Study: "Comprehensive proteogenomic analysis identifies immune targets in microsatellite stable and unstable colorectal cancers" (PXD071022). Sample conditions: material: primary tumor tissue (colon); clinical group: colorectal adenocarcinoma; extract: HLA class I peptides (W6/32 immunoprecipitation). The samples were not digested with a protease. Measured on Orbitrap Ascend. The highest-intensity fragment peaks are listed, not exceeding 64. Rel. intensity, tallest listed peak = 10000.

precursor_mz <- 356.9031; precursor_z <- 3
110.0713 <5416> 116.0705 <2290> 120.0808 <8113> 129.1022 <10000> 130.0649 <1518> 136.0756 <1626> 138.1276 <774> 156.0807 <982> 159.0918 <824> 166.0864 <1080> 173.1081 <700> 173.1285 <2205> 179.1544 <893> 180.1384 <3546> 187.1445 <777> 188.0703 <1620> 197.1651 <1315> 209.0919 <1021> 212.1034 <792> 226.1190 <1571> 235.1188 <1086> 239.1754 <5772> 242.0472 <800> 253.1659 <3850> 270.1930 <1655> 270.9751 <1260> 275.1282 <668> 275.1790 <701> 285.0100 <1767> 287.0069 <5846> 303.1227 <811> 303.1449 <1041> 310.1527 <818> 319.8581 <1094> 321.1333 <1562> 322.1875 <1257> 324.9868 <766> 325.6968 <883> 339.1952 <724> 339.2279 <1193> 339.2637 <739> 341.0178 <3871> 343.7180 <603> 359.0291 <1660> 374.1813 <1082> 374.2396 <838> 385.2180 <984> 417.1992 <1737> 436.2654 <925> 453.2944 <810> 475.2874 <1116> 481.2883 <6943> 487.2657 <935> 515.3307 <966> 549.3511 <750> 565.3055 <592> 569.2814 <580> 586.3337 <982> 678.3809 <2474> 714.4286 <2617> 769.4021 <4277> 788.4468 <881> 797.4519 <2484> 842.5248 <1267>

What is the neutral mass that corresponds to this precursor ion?
1067.687 Da, from (m/z − 1.00728) × 3.

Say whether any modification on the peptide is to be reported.
None to report.

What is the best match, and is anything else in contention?
IIKKVIAHF
Chance of being right: 0.99
Runners-up: none close

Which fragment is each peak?
166.0864 is y1; 303.1449 is y2; 374.1813 is y3; 487.2657 is y4; 586.3337 is y5; 714.4286 is y6; 842.5248 is y7; 110.0713 is immonium H; 120.0808 is immonium F

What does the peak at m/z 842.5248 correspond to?
m/z 842.5248, ion y7, the last 7 residues (KKVIAHF), charge 1+.

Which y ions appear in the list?
y1, y2, y3, y4, y5, y6 and y7.